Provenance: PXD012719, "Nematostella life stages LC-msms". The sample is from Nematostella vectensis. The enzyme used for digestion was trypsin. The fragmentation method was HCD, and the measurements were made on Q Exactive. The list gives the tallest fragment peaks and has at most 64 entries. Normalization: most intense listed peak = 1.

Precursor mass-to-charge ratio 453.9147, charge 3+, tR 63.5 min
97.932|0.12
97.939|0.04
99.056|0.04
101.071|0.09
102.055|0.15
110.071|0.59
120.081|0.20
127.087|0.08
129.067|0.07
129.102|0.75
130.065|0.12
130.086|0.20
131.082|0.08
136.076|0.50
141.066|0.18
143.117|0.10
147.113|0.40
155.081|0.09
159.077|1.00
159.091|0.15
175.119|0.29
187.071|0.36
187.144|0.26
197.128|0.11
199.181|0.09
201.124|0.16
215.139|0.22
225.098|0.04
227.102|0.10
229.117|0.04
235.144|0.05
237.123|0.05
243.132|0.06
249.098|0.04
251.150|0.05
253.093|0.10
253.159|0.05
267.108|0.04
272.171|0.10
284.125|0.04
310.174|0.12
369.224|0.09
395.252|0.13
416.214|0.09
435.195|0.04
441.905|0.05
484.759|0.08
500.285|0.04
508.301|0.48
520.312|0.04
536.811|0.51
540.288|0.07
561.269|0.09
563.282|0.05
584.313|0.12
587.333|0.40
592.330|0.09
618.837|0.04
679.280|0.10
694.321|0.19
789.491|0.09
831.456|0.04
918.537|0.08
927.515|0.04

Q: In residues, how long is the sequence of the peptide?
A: 12 residues in total.

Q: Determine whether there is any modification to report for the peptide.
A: Negative.

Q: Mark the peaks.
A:
y1 +K 147.11
y2 +Y 310.17
y4 +PL 520.31
y6 +LR 789.49
y6++ 395.25
y7 +E 918.54
y8++ +P 508.30
y9++ +G 536.81
y10++ +T 587.33
b2 +DA 187.07
y1-H2O 129.10
y1-NH3 130.09
a2 159.08
internal-GP-CO 127.09
internal-GP 155.08
internal-EL-CO 215.14
internal-PE 227.10
internal-EL 243.13
internal-GPE 284.13
E immonium 102.06
Y immonium 136.08

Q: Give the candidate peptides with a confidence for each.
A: DATGPELRPLYK
Est. probability: 0.99

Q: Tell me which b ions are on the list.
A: b2.